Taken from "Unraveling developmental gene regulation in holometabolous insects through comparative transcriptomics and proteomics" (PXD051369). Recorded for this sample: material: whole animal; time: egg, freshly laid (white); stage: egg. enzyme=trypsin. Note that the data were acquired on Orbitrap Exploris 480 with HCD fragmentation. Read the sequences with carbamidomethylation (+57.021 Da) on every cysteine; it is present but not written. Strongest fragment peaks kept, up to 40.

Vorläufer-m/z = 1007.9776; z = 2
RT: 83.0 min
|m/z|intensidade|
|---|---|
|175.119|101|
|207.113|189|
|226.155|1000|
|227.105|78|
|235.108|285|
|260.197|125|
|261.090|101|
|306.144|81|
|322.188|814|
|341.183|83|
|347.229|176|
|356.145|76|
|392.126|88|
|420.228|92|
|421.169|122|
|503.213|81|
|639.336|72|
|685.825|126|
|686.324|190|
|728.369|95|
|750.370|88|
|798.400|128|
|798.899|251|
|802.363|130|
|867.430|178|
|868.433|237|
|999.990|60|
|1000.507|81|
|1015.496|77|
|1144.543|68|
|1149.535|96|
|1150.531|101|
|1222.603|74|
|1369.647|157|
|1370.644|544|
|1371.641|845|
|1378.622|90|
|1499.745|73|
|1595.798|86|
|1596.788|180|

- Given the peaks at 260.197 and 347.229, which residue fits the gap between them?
  Gap: 87.032 | Match: serine (S) | Residue mass: 87.032

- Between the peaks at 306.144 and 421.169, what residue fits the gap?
  Gap 115.025: aspartate (D), residue mass 115.027.

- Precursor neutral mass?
  2013.941 Da, the result of (m/z minus 1.00728) times 2.

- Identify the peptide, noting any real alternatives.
  YAADPKPEEFPMYESLK, confident, 99%

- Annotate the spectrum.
  235.108 b2, 207.113 a2, 867.430 y7, 347.229 y3, 1369.647 y11, 260.197 y2, 421.169 b4, 306.144 b3, 639.336 y5

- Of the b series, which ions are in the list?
  b2, b3 and b4.